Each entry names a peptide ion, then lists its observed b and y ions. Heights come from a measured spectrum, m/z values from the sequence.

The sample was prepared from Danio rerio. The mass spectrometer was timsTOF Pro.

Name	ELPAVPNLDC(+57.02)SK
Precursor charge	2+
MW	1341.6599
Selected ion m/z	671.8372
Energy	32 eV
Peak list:
234.145   602 y2
243.134   397 b2
340.187   867 b3
509.202   455 y4
510.292   485 b5
833.382   838 y7
932.451   543 y8
1003.488   999 y9
1100.541   323 y10
//

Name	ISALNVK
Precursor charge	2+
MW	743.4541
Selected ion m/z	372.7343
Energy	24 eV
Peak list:
246.181   484 y2
272.160   210 b3
360.224   476 y3
473.308   274 y4
544.345   223 y5
631.377   999 y6
//

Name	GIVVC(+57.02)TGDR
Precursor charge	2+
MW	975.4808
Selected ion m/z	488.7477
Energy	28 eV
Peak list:
347.167   786 y3
448.215   508 y4
608.246   835 y5
707.314   622 y6
806.383   999 y7
//

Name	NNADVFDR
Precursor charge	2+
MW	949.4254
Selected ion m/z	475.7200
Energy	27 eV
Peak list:
415.157   416 b4
437.214   999 y3
536.283   366 y4
651.310   566 y5
722.347   649 y6
836.390   849 y7
//

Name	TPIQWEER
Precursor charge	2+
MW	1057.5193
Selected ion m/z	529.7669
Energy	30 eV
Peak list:
304.162   323 y2
312.192   384 b3
433.204   707 y3
440.250   522 b4
619.283   569 y4
626.330   492 b5
747.342   999 y5
755.372   369 b6
860.426   692 y6
957.479   369 y7
//

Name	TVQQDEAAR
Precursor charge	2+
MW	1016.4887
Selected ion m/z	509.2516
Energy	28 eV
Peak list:
201.123   370 b2
246.156   578 y2
317.193   335 y3
329.182   289 b3
446.236   485 y4
561.263   693 y5
689.321   751 y6
817.380   999 y7
916.448   144 y8
//

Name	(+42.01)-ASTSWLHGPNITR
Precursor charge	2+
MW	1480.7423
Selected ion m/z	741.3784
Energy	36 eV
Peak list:
276.167   224 y2
302.135   652 b3
389.167   112 b4
389.251   540 y3
503.294   408 y4
575.246   652 b5
600.346   306 y5
657.368   999 y6
688.330   224 b6
794.427   581 y7
825.389   500 b7
882.410   122 b8
907.511   979 y8
1093.506   428 b10
1093.590   112 y9
1180.622   255 y10
1281.670   438 y11
//

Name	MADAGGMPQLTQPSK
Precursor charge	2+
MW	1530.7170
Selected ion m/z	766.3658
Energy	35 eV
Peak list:
318.112   739 b3
331.198   999 y3
389.149   267 b4
446.170   205 b5
459.256   323 y4
503.192   304 b6
560.304   130 y5
634.232   186 b7
673.388   242 y6
731.285   112 b8
801.446   403 y7
859.344   56 b9
898.499   74 y8
972.428   360 b10
1029.540   192 y9
1073.475   143 b11
1086.561   186 y10
1143.583   242 y11
1214.620   136 y12
//

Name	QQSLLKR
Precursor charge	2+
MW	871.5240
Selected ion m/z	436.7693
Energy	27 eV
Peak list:
303.214   389 y2
344.156   83 b3
416.298   999 y3
529.382   93 y4
570.325   53 b5
616.414   562 y5
698.420   126 b6
744.473   48 y6
//

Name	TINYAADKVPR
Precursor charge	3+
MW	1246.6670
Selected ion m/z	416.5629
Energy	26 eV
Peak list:
272.172   476 y2
307.685   904 y5++
329.182   552 b3
343.203   552 y6++
371.240   561 y3
378.722   523 y7++
460.253   476 y8++
499.335   999 y4
517.275   580 y9++
563.282   285 b5
614.362   485 y5
685.399   742 y6
749.346   428 b7
756.436   980 y7
919.500   247 y8
//

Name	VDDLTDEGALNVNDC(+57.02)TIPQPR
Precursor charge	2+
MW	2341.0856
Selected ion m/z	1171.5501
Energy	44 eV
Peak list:
272.172   305 y2
330.130   341 b3
400.230   487 y3
443.214   292 b4
497.283   999 y4
544.261   560 b5
610.367   353 y5
659.288   305 b6
711.415   122 y6
788.331   244 b7
845.352   110 b8
871.445   146 y7
916.389   585 b9
986.472   268 y8
1029.474   463 b10
1100.515   853 y9
1143.516   244 b11
1199.584   110 y10
1242.585   122 b12
1313.627   329 y11
//

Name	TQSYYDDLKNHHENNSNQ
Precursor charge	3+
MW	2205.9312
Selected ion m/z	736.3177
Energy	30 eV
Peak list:
230.114   302 b2
261.119   198 y2
317.146   217 b3
348.151   349 y3
462.194   47 y4
480.209   155 b4
576.237   221 y5
611.271   170 y10++
643.272   203 b5
667.813   278 y11++
705.280   174 y6
725.327   179 y12++
758.299   47 b6
782.840   226 y13++
816.358   104 b13++
842.339   108 y7
864.372   203 y14++
873.326   146 b7
873.379   297 b14++
930.401   217 b15++
945.904   344 y15++
973.917   212 b16++
986.410   170 b8
989.420   999 y16++
1030.938   71 b17++
1053.449   108 y17++
1093.441   254 y9
//

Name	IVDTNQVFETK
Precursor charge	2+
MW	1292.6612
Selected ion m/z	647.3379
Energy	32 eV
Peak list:
248.160   559 y2
328.187   440 b3
377.203   999 y3
429.234   440 b4
524.271   659 y4
623.340   599 y5
671.336   779 b6
751.398   679 y6
865.441   220 y7
966.489   599 y8
1081.516   200 y9
//